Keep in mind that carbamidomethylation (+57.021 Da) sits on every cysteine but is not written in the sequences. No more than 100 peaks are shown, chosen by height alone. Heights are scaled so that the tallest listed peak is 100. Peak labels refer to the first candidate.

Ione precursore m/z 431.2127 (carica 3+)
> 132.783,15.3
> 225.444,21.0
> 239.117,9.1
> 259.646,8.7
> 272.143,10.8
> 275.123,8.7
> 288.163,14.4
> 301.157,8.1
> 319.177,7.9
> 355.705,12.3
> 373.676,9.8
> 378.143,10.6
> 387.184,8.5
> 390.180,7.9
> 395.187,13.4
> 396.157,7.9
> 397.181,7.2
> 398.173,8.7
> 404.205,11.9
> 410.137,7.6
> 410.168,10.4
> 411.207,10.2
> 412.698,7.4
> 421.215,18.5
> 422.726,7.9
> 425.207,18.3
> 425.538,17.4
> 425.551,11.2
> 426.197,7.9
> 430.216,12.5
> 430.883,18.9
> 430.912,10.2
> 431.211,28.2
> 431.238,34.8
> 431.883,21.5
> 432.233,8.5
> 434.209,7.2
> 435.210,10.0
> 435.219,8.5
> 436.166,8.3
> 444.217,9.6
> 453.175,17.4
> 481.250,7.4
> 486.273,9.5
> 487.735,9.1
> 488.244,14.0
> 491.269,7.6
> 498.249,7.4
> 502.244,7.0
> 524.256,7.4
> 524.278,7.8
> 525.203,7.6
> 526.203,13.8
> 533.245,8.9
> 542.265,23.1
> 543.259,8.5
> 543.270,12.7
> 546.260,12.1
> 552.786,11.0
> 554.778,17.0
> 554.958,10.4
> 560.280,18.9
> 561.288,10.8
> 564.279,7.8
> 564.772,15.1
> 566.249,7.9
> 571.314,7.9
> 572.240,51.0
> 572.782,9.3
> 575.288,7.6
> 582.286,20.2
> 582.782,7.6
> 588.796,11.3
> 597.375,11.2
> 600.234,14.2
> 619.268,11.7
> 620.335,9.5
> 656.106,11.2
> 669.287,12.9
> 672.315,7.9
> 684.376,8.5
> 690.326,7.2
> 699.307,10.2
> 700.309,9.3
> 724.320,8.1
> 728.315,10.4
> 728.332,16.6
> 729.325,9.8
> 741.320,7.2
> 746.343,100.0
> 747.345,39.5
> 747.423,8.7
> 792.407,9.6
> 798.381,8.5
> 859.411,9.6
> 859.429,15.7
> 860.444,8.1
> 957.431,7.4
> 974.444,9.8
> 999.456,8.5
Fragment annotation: 746.34 y6, 747.35 y6 iso1, 431.21 precursor^3+, 542.27 y4-H2O, 560.28 y4, 421.22 y7-H2O^2+, 425.21 precursor-H2O^3+, 425.54 precursor-H2O^3+ iso1, 728.33 y6-H2O, 859.43 y7, 543.27 y4-H2O iso1, 561.29 y4 iso1, 373.68 y6^2+, 974.44 y8, 572.78 y9^2+, 487.74 y8^2+, 543.26 y4-NH3, 301.16 b2-NH3, 564.28 y9-NH3^2+, 957.43 y8-NH3
Leading candidate: FK[Acetyl]DLGEEHFK (65%); alternatively [Acetyl]-FKDLGEEHFK (25%)
Too few site-determining ions to place the modification firmly.
Taxon: Bos taurus
Precursor neutral mass: 1290.616 Da

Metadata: Sample from Homo sapiens. Experimental condition: strain: HIEC-6; treatment: anti-Golm1 (GP73) antibody pull-down; extract: immunoprecipitation. Protease for the digest: trypsin. Spectra were acquired on Bruker Daltonics timsTOF series.